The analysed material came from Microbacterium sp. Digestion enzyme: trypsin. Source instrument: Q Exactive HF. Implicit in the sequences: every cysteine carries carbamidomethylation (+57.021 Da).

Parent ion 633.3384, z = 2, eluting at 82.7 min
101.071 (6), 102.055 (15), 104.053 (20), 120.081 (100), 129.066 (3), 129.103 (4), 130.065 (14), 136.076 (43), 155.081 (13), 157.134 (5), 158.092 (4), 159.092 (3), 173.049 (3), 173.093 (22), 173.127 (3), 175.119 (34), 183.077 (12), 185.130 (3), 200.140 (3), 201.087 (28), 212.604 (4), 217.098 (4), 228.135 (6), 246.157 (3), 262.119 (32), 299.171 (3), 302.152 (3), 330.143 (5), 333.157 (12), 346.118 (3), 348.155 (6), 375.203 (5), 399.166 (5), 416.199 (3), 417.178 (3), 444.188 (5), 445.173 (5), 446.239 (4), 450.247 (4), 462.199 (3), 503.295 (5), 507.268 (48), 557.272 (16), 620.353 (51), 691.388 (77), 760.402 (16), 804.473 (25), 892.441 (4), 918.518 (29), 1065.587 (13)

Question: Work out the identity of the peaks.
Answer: y1 +R at 175.12, y2 +A at 246.16, y4 +GF at 450.25, y5 +G at 507.27, y6 +L at 620.35, y7 +A at 691.39, y8 +L at 804.47, y9 +N at 918.52, y10 +F at 1065.59, b2 +EA at 201.09, b3 +F at 348.16, b4 +N at 462.20, y1-NH3 at 158.09, b2-H2O at 183.08, b3-H2O at 330.14, b4-H2O at 444.19, b4-NH3 at 445.17, b5-H2O at 557.27, a1 at 102.06, a2 at 173.09, internal LA-CO at 157.13, internal LA at 185.13, internal NL-CO at 200.14, internal NL at 228.14, internal FN at 262.12, internal NLA at 299.17, internal AFN at 333.16, internal FNL at 375.20, internal AFNL at 446.24, F immonium at 120.08

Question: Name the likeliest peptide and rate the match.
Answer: EAFNLALGGFAR, 99%

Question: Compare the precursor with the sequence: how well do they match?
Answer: The error is +4.6 ppm relative to the theoretical m/z of 633.3355.